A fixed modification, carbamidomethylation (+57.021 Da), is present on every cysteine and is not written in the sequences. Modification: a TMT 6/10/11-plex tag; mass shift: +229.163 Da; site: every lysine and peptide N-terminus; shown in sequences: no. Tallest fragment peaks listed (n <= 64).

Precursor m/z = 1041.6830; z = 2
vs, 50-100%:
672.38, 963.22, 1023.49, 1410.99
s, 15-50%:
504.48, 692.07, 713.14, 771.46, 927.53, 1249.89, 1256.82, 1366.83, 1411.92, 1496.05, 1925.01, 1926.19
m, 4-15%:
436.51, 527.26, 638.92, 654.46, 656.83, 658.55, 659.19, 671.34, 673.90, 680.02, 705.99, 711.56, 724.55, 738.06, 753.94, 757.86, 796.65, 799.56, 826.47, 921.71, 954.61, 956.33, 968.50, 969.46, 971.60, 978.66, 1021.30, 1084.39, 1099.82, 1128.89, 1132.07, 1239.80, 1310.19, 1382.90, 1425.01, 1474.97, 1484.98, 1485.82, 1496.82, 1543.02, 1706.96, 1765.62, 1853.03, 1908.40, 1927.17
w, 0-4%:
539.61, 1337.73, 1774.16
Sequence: KAPAQKVPAQK, probability 99%
PTMs: only the fixed ones; Chemical formula: C84[13C]16H172N20[15N]4O22; Theoretical neutral mass: 2081.3496 Da; Error: +0.9 ppm; Bond coverage: 8 of 10; Protein: Large ribosomal subunit protein eL14 (RPL14, P50914); Organism: Homo sapiens; Order taken from the database: P3-A4, P8-A9
Interpreted peaks: 504.48 is y2 | 654.46 is y4-H2O | 658.55 is b2 | 672.38 is y4 | 705.99 is b7++ | 713.14 is y9++ | 771.46 is y5 | 826.47 is b4 | 954.61 is b5 | 1128.89 is y6 | 1239.80 is y7-NH3 | 1256.82 is y7 | 1382.90 is a7 | 1410.99 is b7 | 1411.92 is b7 M+1 | 1425.01 is y9 | 1496.05 is y10 | 1706.96 is b10

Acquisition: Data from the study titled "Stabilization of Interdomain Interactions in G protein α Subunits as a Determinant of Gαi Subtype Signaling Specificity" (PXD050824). Taxonomy: Homo sapiens. Enzyme: trypsin. For these measurements the instrument was Orbitrap Fusion and fragmentation was done by CID. Fragment masses are of low resolution, good to about 0.5 m/z.